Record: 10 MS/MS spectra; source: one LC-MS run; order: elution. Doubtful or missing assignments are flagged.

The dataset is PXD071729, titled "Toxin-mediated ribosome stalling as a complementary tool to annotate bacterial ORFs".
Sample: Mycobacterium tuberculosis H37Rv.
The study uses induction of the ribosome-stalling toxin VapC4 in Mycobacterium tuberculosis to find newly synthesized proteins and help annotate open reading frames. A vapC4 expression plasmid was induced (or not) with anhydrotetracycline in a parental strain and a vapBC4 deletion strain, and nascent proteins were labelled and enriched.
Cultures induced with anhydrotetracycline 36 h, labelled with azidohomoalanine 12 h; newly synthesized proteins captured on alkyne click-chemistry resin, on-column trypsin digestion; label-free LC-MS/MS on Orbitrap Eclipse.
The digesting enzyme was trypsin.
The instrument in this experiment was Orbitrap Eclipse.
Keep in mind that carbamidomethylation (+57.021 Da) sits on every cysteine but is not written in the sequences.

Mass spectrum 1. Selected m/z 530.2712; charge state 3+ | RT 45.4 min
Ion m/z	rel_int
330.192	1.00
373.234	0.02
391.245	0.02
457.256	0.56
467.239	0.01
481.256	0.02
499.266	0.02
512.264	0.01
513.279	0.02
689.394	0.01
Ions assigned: none
What it could be: no reliable match
Observed mass: 1587.792 Da

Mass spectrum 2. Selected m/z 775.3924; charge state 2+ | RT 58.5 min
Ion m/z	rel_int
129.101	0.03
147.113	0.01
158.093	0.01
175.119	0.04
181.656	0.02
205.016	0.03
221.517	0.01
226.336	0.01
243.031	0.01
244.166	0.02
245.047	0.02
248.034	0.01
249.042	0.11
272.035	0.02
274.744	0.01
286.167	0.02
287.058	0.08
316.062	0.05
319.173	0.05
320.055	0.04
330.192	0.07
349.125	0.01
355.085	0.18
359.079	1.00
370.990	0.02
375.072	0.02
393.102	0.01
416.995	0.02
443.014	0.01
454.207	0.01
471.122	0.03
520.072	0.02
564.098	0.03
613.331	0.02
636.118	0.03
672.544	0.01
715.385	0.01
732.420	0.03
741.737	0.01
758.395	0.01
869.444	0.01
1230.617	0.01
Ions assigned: 319.173 y3, 175.119 y1, 613.331 b5, 1230.617 b11, 869.444 b8, 158.093 y1-NH3
What it could be:
1. LLRDDGAQVFDGSR selected as M+1 - moderate
Observed mass: 1548.770 Da (M+1 peak)

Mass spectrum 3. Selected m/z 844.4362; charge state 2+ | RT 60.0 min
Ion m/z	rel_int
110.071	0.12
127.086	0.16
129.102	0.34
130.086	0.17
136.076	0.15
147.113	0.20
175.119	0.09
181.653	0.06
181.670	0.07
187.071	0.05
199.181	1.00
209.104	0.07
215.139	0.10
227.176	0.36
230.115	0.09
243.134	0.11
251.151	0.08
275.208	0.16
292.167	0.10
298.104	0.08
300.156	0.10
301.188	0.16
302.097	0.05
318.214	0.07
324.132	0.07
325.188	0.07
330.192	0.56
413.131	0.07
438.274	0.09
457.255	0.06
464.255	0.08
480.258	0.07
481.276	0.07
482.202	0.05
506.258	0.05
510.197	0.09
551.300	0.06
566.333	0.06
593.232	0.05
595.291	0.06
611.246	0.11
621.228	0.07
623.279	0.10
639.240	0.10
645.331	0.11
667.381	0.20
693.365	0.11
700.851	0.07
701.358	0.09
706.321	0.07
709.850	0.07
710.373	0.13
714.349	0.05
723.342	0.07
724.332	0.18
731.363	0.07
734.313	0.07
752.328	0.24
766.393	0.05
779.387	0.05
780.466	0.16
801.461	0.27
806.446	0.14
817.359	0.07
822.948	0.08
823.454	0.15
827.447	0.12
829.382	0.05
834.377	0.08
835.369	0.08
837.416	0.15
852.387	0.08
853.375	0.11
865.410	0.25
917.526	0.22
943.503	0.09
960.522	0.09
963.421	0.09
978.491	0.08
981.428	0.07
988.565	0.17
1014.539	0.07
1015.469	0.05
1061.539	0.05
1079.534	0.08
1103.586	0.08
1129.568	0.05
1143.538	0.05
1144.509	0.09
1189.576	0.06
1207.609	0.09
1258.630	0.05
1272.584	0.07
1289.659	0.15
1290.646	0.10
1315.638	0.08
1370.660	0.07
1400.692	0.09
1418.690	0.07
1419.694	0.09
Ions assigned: 129.102 a1, 917.526 y7, 667.381 y5, 147.113 y1, 130.086 y1-NH3, 988.565 y8, 275.208 y2, 780.466 y6, 136.076 imm. Y, 1289.659 y11, 110.071 imm. H, 645.331 y11 2+, 300.156 int. LEG, 701.358 y12-H2O 2+ M+1, 1419.694 y12 M+1, 438.274 y3, 1400.692 y12-H2O, 1103.586 y9, 1418.690 y12, 700.851 y12-H2O 2+, 324.132 int. DAH, 709.850 y12 2+, 480.258 int. HLTQ, 566.333 y4, 766.393 y13 2+, 302.097 int. GED
What it could be:
1. (carb)-LLEGEDAHLTQYKK - high
Protein: Keratin, type I cytoskeletal 17 (KRT17, Q04695); Observed mass: 1686.858 Da; Order not shown by the fragments: G4-E5

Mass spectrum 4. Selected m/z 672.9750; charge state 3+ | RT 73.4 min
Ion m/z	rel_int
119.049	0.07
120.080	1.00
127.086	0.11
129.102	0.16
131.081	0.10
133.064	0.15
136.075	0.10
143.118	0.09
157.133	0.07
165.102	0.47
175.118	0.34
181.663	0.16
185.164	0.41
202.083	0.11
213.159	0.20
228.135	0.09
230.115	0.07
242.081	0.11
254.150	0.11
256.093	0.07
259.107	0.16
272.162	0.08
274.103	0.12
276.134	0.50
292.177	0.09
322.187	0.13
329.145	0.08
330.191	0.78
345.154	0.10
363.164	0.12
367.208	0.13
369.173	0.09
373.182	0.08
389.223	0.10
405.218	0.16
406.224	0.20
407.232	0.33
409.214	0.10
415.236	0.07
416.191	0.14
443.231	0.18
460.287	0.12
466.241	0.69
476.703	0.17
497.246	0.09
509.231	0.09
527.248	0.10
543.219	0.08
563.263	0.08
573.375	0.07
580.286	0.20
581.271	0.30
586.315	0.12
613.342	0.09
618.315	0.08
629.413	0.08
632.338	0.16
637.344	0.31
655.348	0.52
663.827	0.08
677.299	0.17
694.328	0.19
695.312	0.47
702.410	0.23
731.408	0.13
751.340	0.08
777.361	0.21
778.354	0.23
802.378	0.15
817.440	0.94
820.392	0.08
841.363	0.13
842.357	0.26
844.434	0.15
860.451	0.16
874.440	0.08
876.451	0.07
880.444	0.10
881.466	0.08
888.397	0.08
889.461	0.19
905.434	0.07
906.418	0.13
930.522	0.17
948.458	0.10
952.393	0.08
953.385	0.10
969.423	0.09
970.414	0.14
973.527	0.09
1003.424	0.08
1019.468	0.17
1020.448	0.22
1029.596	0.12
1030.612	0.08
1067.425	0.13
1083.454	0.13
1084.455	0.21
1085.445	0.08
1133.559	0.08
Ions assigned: 120.080 imm. F, 466.241 y4, 276.134 b2, 695.312 y6, 175.118 y1, 581.271 y5, 842.357 y7, 778.354 y7-CH4SO, 1020.448 y9-CH4SO, 1084.455 y9, 677.299 y6-H2O, 476.703 y8-H2O 2+, 259.107 b2-NH3, 802.378 b8-H2O, 970.414 y8, 416.191 b4-H2O, 1067.425 y9-NH3, 322.187 y2, 363.164 b3, 274.103 int. DGT, 254.150 int. SAL-H2O, 345.154 b3-H2O, 409.214 y3, 953.385 y8-NH3, 563.263 y5-H2O, 272.162 int. SAL, 952.393 y8-H2O, 820.392 b8, 256.093 int. DGT-H2O
What it could be:
1. FQSALDGTLNQM(ox)NN(deam)GSFR - low
2. FQSALDGTLN(deam)QM(ox)NNGSFR - very low
3. FQSALDGTLNQM(ox)N(deam)NGSFR - very low
4. FQSALDGTLNQ(deam)M(ox)NNGSFR - very low
Too few site-determining ions to place the modification firmly.
Protein: ESX-1 secretion-associated protein EspL (espL, P9WJB9); Observed mass: 2015.903 Da

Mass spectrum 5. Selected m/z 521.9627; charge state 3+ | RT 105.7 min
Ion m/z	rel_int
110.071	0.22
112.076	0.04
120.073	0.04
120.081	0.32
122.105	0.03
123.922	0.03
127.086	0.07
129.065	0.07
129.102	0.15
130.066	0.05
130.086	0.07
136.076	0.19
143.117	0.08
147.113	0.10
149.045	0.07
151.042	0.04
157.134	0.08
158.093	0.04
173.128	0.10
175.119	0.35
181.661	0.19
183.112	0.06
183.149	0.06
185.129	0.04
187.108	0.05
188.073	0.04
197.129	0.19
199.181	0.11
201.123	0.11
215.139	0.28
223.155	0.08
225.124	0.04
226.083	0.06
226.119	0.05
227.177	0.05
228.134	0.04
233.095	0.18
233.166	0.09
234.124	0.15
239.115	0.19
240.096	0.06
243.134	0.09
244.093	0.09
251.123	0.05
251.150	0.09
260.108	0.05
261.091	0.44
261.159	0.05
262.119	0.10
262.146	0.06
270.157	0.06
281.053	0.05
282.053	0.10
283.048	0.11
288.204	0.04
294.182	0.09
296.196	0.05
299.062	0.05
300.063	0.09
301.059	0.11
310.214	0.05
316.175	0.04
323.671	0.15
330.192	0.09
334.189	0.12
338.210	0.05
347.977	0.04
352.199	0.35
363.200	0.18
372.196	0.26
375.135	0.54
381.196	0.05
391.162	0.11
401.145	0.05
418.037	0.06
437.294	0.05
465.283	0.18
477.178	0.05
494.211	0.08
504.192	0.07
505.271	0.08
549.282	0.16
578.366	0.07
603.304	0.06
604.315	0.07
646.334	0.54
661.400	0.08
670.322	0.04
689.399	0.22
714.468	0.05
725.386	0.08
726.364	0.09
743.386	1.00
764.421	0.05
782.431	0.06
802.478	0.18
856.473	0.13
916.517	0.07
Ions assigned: 743.386 y6, 646.334 y5, 352.199 int. LTH, 175.119 y1, 215.139 a2, 372.196 y6 2+, 689.399 b6-H2O, 110.071 imm. H, 802.478 b7-H2O, 363.200 y3, 465.283 int. LLTH, 549.282 y4, 323.671 y5 2+, 856.473 y7, 334.189 int. LTH-H2O, 243.134 b2, 726.364 y6-NH3, 381.196 int. PPW, 338.210 b3-H2O, 158.093 y1-NH3, 225.124 b2-H2O
What it could be:
1. ELLLTHIPPWTSR selected as M+1 - very high
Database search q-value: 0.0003; Protein: Uncharacterized protein Rv1339 (Rv1339, P9WGC1); Observed mass: 1562.866 Da (M+1 peak); Order not shown by the fragments: E1-L2, L3-H6, T11-S12

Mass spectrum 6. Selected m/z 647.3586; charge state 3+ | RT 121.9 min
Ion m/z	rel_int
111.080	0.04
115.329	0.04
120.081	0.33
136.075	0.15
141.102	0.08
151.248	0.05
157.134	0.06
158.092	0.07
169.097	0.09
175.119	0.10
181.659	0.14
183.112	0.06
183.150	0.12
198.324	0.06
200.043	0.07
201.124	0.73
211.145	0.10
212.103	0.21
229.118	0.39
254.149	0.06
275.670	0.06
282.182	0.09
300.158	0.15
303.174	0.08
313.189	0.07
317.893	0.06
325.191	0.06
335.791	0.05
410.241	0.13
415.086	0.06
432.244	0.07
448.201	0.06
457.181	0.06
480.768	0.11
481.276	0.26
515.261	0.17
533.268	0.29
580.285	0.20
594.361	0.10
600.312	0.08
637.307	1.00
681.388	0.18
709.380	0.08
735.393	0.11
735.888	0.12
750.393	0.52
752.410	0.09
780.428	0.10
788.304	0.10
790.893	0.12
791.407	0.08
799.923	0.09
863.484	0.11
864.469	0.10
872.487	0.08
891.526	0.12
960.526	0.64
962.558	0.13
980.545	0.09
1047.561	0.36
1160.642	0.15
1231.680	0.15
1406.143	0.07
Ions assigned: 637.307 y6, 201.124 a2, 960.526 y9, 750.393 y7, 229.118 b2, 1047.561 y10, 481.276 int. PALQA, 580.285 y5, 1160.642 y11, 300.158 b3, 1231.680 y12, 410.241 int. PALQ, 183.150 int. PL-CO, 480.768 y9 2+, 863.484 y8, 780.428 b8, 211.145 int. PL, 175.119 y1, 594.361 int. PALQAL, 282.182 int. LAP, 980.545 b10, 169.097 int. AP, 141.102 int. AP-CO, 709.380 b7, 303.174 y3, 432.244 y8 2+, 313.189 int. ALQ, 158.092 y1-NH3
What it could be:
1. DLAPALQALSPLLGSW(kyn)AGR - high
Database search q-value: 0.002; Protein: Peroxynitrite isomerase 1 (Rv2717c, P9WFG7); Observed mass: 1939.054 Da; Order not shown by the fragments: D1-L2, P4-Q7, S15-W16, A17-G18

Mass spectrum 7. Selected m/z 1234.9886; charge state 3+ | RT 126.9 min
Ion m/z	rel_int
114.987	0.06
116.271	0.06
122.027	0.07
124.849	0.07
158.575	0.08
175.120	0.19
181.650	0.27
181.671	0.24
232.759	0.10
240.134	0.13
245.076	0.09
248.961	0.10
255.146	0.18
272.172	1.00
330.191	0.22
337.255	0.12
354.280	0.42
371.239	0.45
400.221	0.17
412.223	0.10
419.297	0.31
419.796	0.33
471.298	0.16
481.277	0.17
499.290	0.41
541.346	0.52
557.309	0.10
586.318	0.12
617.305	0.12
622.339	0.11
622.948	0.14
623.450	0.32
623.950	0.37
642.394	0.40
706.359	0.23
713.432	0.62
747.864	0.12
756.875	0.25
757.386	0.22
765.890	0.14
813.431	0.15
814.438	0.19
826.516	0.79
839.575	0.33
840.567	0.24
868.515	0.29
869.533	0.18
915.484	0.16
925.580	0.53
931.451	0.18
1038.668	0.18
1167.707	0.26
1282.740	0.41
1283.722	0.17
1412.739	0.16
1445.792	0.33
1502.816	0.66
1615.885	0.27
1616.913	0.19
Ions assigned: 272.172 y2, 826.516 y8, 1502.816 y14, 713.432 y7, 925.580 y9, 541.346 y5, 371.239 y3, 1282.740 y12, 499.290 b6, 642.394 y6, 1445.792 y13, 1615.885 y15, 1167.707 y11, 814.438 b9, 175.120 y1, 1038.668 y10, 255.146 y2-NH3, 400.221 b5, 481.277 b6-H2O, 915.484 b10, 240.134 b3-H2O, 586.318 b7, 245.076 int. DE
What it could be:
1. LGSAAVSLDTGEQTVTLADGTVLGYDELVIATGLVPR selected as M+1 - very high
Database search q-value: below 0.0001; Protein: Ferredoxin reductase (Rv0688, P95034); Observed mass: 3701.944 Da (M+1 peak); Order not shown by the fragments: L1-A5, L8-D9, G11-V22, G33-L34

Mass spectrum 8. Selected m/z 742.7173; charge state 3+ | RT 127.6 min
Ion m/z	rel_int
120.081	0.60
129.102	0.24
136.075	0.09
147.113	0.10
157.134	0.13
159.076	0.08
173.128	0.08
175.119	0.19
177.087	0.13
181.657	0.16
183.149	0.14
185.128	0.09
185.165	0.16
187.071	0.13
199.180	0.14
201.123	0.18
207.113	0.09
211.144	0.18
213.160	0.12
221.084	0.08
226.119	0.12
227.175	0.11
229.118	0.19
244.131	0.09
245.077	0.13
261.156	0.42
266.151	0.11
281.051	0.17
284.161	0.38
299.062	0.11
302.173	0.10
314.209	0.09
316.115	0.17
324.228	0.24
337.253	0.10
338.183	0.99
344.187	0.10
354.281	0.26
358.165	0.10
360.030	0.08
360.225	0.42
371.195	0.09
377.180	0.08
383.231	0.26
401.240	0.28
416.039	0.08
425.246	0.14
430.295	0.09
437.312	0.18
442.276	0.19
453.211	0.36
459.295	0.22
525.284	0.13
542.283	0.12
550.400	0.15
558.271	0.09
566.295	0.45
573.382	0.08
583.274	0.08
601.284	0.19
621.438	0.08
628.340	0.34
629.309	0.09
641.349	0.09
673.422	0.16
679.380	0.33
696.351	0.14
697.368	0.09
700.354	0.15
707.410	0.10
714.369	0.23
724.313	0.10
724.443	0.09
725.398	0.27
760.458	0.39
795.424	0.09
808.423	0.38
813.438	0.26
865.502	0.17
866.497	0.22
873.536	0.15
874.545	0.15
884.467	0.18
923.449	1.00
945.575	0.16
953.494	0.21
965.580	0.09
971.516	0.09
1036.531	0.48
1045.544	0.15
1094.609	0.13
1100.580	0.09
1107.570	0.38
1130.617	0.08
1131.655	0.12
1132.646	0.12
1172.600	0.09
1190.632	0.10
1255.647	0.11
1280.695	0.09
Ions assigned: 923.449 y7, 338.183 y2, 120.081 imm. F, 1036.531 y8, 566.295 y4, 808.423 y6, 1107.570 y9, 453.211 y3, 679.380 y5, 813.438 b8, 714.369 b7, 953.494 b10-H2O, 175.119 y1, 601.284 b6, 884.467 b9, 696.351 b7-H2O, 136.075 imm. Y, 795.424 b8-H2O, 971.516 b10, 371.195 b4, 583.274 b6-H2O, 377.180 int. ASFA
What it could be:
1. AALDTELVASFAIDELLDYR selected as M+1 - very high
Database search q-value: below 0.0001; Protein: Conserved alanine and leucine rich protein (Rv2714, I6YA29); Observed mass: 2225.130 Da (M+1 peak); Order not shown by the fragments: A1-D4, T5-E6

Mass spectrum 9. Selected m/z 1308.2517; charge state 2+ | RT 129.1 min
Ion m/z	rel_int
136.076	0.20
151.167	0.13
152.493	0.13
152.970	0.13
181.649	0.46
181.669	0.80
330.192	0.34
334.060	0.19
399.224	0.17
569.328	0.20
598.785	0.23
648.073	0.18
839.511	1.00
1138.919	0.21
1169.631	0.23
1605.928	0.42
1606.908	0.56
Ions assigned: 839.511 y9, 1605.928 y16, 569.328 b6, 399.224 b4
What it could be:
1. VLDALGLDVLPAEWLAVPLAGGGIVR selected as M+1 - low
Observed mass: 2614.489 Da (M+1 peak)

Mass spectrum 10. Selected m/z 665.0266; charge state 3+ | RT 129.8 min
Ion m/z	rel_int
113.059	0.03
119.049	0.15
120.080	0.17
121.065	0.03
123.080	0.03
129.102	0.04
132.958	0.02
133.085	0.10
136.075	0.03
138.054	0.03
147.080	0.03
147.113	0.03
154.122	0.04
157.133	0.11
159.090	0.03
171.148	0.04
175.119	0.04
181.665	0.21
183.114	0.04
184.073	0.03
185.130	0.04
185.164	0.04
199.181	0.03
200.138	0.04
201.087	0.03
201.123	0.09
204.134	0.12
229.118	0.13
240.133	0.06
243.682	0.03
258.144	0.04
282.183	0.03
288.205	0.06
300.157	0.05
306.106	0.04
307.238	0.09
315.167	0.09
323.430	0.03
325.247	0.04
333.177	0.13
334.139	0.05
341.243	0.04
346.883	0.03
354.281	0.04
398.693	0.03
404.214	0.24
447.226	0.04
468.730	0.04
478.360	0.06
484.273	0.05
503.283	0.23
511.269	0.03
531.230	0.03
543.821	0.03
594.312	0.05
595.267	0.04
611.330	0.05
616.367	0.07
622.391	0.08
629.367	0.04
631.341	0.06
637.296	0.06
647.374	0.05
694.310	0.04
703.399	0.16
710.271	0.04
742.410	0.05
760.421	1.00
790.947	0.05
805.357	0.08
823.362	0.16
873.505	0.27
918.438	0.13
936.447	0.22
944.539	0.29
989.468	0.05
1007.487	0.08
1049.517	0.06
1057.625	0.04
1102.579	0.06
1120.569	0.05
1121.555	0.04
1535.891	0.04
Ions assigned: 760.421 y8, 944.539 y10, 873.505 y9, 404.214 y4, 503.283 y5, 936.447 b8, 120.080 imm. F, 823.362 b7, 703.399 y7, 918.438 b8-H2O, 229.118 b2, 333.177 y3, 204.134 y2, 157.133 int. LA-CO, 201.123 a2, 315.167 y3-H2O, 805.357 b7-H2O, 616.367 y6, 240.133 int. LGS-H2O, 637.296 b5, 1120.569 b10, 334.139 int. FGE, 742.410 y8-H2O, 300.157 int. GEL, 1057.625 y11, 447.226 int. FGEL, 306.106 int. DW(kyn), 129.102 y1-H2O, 185.130 int. LA, 258.144 int. LGS, 201.087 int. AE, 147.113 y1, 159.090 imm. W
What it could be:
1. IDW(kyn)AFGELLALGSLVAEGK - high
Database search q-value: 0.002; Protein: Multifunctional 2-oxoglutarate metabolism enzyme (kgd, P9WIS5); Observed mass: 1992.058 Da; Order not shown by the fragments: I1-D2, W3-F5, G6-E7